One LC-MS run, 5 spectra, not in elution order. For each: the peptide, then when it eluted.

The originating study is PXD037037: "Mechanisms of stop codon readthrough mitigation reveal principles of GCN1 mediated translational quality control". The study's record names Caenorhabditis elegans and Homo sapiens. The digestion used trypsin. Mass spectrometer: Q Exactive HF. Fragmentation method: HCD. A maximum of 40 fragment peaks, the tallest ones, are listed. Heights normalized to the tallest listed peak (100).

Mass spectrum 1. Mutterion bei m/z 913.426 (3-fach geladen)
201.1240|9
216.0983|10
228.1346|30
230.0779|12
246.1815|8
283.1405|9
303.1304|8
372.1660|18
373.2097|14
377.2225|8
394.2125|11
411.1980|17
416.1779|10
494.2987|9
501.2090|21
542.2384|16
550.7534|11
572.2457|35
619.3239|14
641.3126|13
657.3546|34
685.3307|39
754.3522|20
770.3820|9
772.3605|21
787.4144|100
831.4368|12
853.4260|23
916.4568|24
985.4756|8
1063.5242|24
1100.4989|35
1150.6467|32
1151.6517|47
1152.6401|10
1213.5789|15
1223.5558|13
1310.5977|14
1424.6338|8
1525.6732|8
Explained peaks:
- 246.1815: y2+ +VK
- 377.2225: y3+ +M
- 619.3239: y5+ +NQ
- 787.4144: y7+ +PA
- 394.2125: y7++
- 916.4568: y8+ +E
- 1063.5242: y9+ +F
- 1223.5558: y10+ +C(cam)
- 1310.5977: y11+ +S
- 1424.6338: y12+ +N
- 1525.6732: y13+ +T
- 372.1660: b3+ +AYH
- 501.2090: b4+ +E
- 572.2457: b5+ +A
- 685.3307: b6+ +L
- 772.3605: b7+ +S
- 985.4756: b9+ +VN
- 1100.4989: b10+ +D
- 550.7534: b10++
- 1213.5789: b11+ +I
- 770.3820: y7-NH3+
- 754.3522: b7-H2O+
- 853.4260: b8-H2O+
- 542.2384: b10-NH3++
- 201.1240: internal LS
- 216.0983: internal TN
- 230.0779: internal ND
- 283.1405: internal PAN
- 303.1304: internal TNS
- 411.1980: internal PANQ
- 416.1779: internal SVND
- 641.3126: internal PANQMV
Ranked matches:
- AYHEALSVNDITNSC(cam)FEPANQMVK - 99%
Elution time: 124.0 minutes

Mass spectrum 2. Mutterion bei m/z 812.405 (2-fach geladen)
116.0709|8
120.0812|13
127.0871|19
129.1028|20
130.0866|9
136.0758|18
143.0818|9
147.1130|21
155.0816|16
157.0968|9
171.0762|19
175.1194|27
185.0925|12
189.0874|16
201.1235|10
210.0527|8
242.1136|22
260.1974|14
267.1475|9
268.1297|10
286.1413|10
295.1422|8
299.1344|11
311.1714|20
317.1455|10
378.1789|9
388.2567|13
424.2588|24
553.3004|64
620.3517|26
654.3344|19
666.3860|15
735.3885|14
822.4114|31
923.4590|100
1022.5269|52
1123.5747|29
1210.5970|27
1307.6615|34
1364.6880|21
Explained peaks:
- 175.1194: y1+ +R
- 620.3517: y5+
- 822.4114: y7+ +SD
- 923.4590: y8+ +T
- 1022.5269: y9+ +V
- 1123.5747: y10+ +T
- 1210.5970: y11+ +S
- 1307.6615: y12+ +P
- 654.3344: y12++
- 1364.6880: y13+ +G
- 189.0874: b2+ +ST
- 317.1455: b4+ +AG
- 171.0762: b2-H2O+
- 242.1136: b3-H2O+
- 299.1344: b4-H2O+
- 127.0871: internal GP-CO
- 155.0816: internal GP
- 157.0968: internal PS-CO
- 185.0925: internal PS
- 201.1235: internal TV
- 268.1297: internal PST-H2O
- 286.1413: internal PST
- 120.0812: immonium F
Ranked matches:
- STAGPSTVTSDQAFVR - 99%
Elution time: 76.7 minutes

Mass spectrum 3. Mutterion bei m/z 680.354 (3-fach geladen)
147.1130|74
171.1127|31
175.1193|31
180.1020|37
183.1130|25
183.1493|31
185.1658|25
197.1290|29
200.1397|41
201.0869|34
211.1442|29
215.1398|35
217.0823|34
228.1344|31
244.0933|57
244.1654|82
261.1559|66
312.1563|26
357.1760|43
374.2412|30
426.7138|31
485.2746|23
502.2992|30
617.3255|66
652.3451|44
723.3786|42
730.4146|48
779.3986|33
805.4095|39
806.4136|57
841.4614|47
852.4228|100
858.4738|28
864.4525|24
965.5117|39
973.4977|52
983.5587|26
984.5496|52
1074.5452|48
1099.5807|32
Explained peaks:
- 147.1130: y1+ +K
- 261.1559: y2+ +N
- 374.2412: y3+ +L
- 502.2992: y4+ +Q
- 617.3255: y5+ +D
- 730.4146: y6+ +L
- 858.4738: y7+ +Q
- 973.4977: y8+ +D
- 1074.5452: y9+ +T
- 652.3451: b6+
- 723.3786: b7+ +A
- 852.4228: b8+ +E
- 426.7138: b8++
- 965.5117: b9+ +L
- 485.2746: y4-NH3+
- 171.1127: internal AV
- 197.1290: internal LT-H2O
- 200.1397: internal LN-CO
- 201.0869: internal AE
- 215.1398: internal LT
- 217.0823: internal TD
- 228.1344: internal LN
- 244.0933: internal DQ
- 357.1760: internal DQL
Ranked matches:
- KHTDAVAELTDQLDQLNK - 99%
Elution time: 115.8 minutes

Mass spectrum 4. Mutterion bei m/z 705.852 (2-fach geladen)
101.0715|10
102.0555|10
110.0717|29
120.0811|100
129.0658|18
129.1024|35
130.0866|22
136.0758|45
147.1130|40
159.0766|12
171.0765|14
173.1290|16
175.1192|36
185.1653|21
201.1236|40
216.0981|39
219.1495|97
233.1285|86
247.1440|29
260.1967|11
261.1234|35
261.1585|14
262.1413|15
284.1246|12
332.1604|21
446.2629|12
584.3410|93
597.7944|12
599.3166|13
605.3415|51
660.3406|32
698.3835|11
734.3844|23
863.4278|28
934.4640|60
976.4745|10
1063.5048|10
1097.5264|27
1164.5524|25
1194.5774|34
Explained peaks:
- 147.1130: y1+ +K
- 262.1413: y2+ +D
- 599.3166: y5+ +HTV
- 698.3835: y6+ +V
- 976.4745: y8+ +YD
- 1063.5048: y9+ +S
- 1164.5524: y10+ +T
- 247.1440: b2+ +FV
- 129.1024: y1-H2O+
- 130.0866: y1-NH3+
- 219.1495: a2+
- 110.0717: immonium H
- 120.0811: immonium F
- 136.0758: immonium Y
Ranked matches:
- FVTSYDVHTVDK - 99%
Likely co-fragmented peptide: TNPYAEEPVYAR/2 at m/z 705.34, with y1+ 175.1192, b2+ 216.0981, y5+ 605.3415, y6+ 734.3844, y7+ 863.4278, y8+ 934.4640, y9+ 1097.5264, y10+ 1194.5774
Elution time: 66.0 minutes

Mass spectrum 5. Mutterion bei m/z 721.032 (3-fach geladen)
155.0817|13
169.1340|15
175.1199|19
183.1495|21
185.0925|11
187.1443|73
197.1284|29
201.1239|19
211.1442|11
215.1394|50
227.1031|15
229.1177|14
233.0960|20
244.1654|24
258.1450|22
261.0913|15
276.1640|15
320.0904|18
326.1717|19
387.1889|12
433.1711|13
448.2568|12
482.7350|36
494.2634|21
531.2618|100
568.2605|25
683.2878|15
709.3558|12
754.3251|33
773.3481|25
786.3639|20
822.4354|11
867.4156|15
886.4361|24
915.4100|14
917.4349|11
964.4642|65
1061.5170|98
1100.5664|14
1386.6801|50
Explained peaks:
- 568.2605: y4+
- 683.2878: y5+ +D
- 754.3251: y6+ +A
- 867.4156: y7+ +I
- 964.4642: y8+ +P
- 482.7350: y8++
- 1061.5170: y9+ +P
- 531.2618: y9++
- 1386.6801: y12+ +PEV
- 917.4349: y16++
- 215.1394: b2+ +IT
- 1100.5664: b10+
- 258.1450: y2-H2O+
- 387.1889: y3-H2O+
- 197.1284: b2-H2O+
- 187.1443: a2+
- 183.1495: internal PI-CO
- 201.1239: internal EV-CO
- 211.1442: internal PI
- 227.1031: internal PE
- 229.1177: internal EV
- 320.0904: internal GDM(ox)
- 326.1717: internal PEV
- 494.2634: internal PPIAD
Ranked matches:
- ITIGDM(ox)KPEVPPIADYEEK - 99%
Elution time: 113.0 minutes